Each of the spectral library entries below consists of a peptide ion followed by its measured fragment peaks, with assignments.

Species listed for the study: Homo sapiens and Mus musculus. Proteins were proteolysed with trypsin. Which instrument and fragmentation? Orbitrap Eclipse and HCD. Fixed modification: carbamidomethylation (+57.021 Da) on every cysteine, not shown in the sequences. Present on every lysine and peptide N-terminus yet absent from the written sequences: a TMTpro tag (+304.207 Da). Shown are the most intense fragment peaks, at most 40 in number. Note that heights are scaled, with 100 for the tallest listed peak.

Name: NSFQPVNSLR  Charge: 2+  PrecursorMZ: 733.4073
1304.67 : 100%
1310.69 : 47%
175.12 : 41% y1
781.42 : 41% b4
1308.68 : 41%
685.40 : 34% y6
1287.65 : 23%
668.37 : 21% y6-NH3
653.36 : 21% b3
181.47 : 19%
506.29 : 18% b2
472.25 : 16% y4-NH3
1047.56 : 16% y9
311.17 : 15% PVN internal
419.26 : 15% b1
305.21 : 14% whole tag
625.36 : 14% a3
1293.66 : 13%
181.48 : 10%
398.20 : 10% PVNS internal
230.17 : 10%
1290.66 : 9%
169.13 : 9% PV-CO internal
1233.64 : 9%
1236.64 : 9%
753.42 : 9% a4
960.53 : 9% y8
233.18 : 8%
451.32 : 8%
375.24 : 8% y3
120.08 : 8% immonium F
1161.60 : 8%
1144.57 : 8%
197.13 : 8% PV internal
380.19 : 8%
670.38 : 7%
559.28 : 7%
489.28 : 7% y4
202.08 : 7% NS internal
813.46 : 7% y7
ID confidence: 99%

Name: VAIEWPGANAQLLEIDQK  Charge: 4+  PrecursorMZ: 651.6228
717.45 : 100% b4
159.09 : 73% immonium W
475.32 : 51% b2
451.32 : 46% y1
588.40 : 40% b3
404.28 : 32% b1
694.40 : 31% y3
903.52 : 27% b5
579.38 : 23% y2
181.48 : 22%
539.26 : 18% PGANAQ internal
562.35 : 17% y2-NH3
411.20 : 16% PGANA internal
305.21 : 16% whole tag
807.49 : 13% y4
340.16 : 12% PGAN internal
875.53 : 12% a5
522.23 : 11%
689.45 : 9% a4
428.23 : 9%
314.15 : 9% NAQ internal
936.53 : 8% y5
376.29 : 8% a1
230.17 : 7%
635.31 : 7%
181.47 : 7%
226.12 : 7% PGA internal
155.08 : 6% PG internal
1049.61 : 6% y6
388.29 : 6%
187.09 : 6%
894.47 : 6%
716.44 : 6%
243.13 : 6% IE internal
560.41 : 6% a3
215.14 : 5% IE-CO internal
394.17 : 5%
657.36 : 5%
765.42 : 5% y11-NH3^2
323.13 : 5%
ID confidence: 99%

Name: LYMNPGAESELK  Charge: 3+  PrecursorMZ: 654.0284
826.45 : 100% b4
451.32 : 67% y1
581.36 : 65% b2
712.40 : 51% b3
564.40 : 43% y2
418.30 : 38% b1
155.08 : 19% PG internal
226.12 : 19% PGA internal
780.48 : 19% y4
305.21 : 15% whole tag
482.25 : 15%
798.45 : 13% a4
355.16 : 12% PGAE internal
181.48 : 12%
390.30 : 11% a1
693.45 : 11% y3
230.17 : 8%
781.42 : 7%
684.41 : 7% a3
980.52 : 7% b6
553.37 : 7% a2
909.52 : 7% y5
199.07 : 6% ES-H2O internal
233.18 : 6%
825.44 : 6%
327.17 : 6%
212.10 : 5% NP internal
201.09 : 5% AE internal
413.73 : 5%
388.29 : 5%
120.08 : 5%
217.08 : 5% ES internal
198.12 : 4%
136.08 : 4% immonium Y
675.44 : 4% y3-H2O
246.09 : 4% MN internal
503.77 : 4%
580.36 : 4%
729.43 : 4%
891.51 : 4% y5-H2O
ID confidence: 99%